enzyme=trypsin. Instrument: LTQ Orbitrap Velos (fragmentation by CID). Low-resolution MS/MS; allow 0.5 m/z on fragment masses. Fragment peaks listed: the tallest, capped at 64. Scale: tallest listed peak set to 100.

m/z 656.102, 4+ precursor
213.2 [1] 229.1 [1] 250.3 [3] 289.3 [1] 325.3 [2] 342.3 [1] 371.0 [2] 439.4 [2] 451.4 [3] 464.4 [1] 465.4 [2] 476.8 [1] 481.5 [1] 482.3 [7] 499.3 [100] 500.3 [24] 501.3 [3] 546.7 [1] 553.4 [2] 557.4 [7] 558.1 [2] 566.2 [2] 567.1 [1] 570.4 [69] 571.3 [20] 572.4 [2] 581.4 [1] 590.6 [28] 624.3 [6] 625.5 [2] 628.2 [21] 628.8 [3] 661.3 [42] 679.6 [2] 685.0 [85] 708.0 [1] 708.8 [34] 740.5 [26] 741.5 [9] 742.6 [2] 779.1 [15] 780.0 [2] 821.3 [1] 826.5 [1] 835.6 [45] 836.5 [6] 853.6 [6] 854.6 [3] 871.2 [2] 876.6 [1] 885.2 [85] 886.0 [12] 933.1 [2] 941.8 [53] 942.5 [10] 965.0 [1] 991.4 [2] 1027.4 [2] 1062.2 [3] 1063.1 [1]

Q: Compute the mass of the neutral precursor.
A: The m/z less the proton mass (1.00728), all multiplied by 4, is 2620.379 Da.

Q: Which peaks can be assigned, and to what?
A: 250.3: y4++ | 465.4: b6++ | 482.3: y4-NH3 | 499.3: y4 | 500.3: y4 isotope | 553.4: y5-NH3 | 570.4: y5 | 571.3: y5 isotope | 661.3: b4-H2O | 679.6: b4 | 740.5: y7 | 741.5: y7 isotope | 779.1: b11++ | 835.6: b12++ | 853.6: y8 | 854.6: y8 isotope | 885.2: b13++ | 941.8: b14++ | 991.4: b15++ | 1062.2: b17++

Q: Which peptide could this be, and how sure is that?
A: [+304.2054]-TGSEIHSDFYDIVLVAAPLNR (prob. 99%)